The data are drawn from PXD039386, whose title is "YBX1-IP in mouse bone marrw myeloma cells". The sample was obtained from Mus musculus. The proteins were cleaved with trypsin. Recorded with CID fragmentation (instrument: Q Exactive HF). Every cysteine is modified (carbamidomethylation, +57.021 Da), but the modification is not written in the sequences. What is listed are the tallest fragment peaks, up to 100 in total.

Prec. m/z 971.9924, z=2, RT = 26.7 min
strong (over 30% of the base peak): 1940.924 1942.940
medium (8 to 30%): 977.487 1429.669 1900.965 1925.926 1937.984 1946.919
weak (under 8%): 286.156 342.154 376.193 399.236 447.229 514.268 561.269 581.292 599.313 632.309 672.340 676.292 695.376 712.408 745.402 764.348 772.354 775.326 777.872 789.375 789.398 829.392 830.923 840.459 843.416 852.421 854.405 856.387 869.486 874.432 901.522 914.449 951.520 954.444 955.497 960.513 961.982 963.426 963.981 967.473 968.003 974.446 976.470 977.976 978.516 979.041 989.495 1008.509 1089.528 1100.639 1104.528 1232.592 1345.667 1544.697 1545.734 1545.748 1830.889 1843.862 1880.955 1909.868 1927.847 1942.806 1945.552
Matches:
#1 LQRAELQDSLLDEEQR [highly likely, 90%]
Elemental formula: C80H135N25O31
Cleavages seen: 8 of 15
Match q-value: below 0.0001
Taxon: Mus musculus
Precursor neutral mass: 1941.970 Da
Labelled peaks:
286.156: y2-NH3
561.269: y4
676.292: y5
772.354: y6-NH3
789.375: y6
989.495: y8
1104.528: y9
1232.592: y10
1345.667: y11
1545.734: y13